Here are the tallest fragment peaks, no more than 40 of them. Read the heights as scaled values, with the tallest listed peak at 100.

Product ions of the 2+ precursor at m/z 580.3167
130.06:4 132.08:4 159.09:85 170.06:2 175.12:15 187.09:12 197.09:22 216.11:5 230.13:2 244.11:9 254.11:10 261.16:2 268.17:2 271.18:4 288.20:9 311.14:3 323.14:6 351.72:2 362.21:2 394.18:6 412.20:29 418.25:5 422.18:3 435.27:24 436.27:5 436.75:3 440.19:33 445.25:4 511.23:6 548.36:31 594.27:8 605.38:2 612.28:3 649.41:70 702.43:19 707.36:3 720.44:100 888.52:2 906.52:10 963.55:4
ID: VN(-nh3)GWATLFLR
Confidence: fair, 75%
Alternative assignments: another sequence or form (speculative, 25%)
Neutral mass: 1158.619 Da
Peaks accounted for: y1 +R 175.12 | y2 +L 288.20 | y3 +F 435.27 | y4 +L 548.36 | y5 +T 649.41 | y6 +A 720.44 | y7 +W 906.52 | y8 +G 963.55 | b2 +VN(-nh3) 197.09 | b3 +G 254.11 | b4 +W 440.19 | b5 +A 511.23 | b6 +T 612.28 | y2-NH3 271.18 | y3-NH3 418.25 | y6-H2O 702.43 | y6-H2O++ 351.72 | y7-H2O 888.52 | y7-NH3++ 445.25 | b4-H2O 422.18 | b6-H2O 594.27 | b7-H2O 707.36 | a4 412.20 | int. GW-CO 216.11 | int. GW 244.11 | int. LF 261.16 | int. TLF 362.21 | immonium W 159.09

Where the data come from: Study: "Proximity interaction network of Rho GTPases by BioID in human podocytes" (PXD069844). Organism(s): Homo sapiens. Conditions of this sample: material: immortalized podocytes, streptavidin pulldown; treatment: BioID bait Rac1; genotype: nucleotide-free mutant. Proteolysis was carried out with trypsin. Instrument = Orbitrap Fusion.